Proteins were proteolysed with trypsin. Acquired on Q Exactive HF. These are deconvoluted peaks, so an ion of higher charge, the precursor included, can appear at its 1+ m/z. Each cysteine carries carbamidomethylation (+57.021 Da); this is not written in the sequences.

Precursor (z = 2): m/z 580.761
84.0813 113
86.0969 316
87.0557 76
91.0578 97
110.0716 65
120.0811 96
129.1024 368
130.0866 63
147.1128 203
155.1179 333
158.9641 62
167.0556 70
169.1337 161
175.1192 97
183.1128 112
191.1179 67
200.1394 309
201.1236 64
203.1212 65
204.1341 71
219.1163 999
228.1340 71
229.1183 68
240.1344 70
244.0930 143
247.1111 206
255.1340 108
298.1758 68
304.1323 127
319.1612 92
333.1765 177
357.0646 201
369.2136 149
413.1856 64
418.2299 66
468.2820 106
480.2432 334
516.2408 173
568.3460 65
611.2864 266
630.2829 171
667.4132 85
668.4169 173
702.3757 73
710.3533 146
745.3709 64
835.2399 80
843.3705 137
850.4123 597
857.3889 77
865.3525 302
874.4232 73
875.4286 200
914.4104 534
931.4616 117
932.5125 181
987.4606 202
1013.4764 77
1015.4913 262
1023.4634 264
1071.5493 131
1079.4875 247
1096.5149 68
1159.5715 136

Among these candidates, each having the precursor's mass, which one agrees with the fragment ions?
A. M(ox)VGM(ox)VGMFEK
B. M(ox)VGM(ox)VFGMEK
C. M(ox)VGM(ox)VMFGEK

The answer is M(ox)VGM(ox)VMFGEK, option C.

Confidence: confident
Explained peaks:
ion	m/z
K-NH3 immonium	84.0813
F immonium	120.0811
y1-H2O	129.1024
y1-NH3	130.0866
y1	147.1128
b2-CH4SO	183.1128
a2	219.1163
b3-CH4SO	240.1344
b2	247.1111
b3	304.1323
y3	333.1765
y4	480.2432
y5	611.2864
y6	710.3533
y8-CH4SO	850.4123
y7	857.3889
y8	914.4104
y9	1013.4764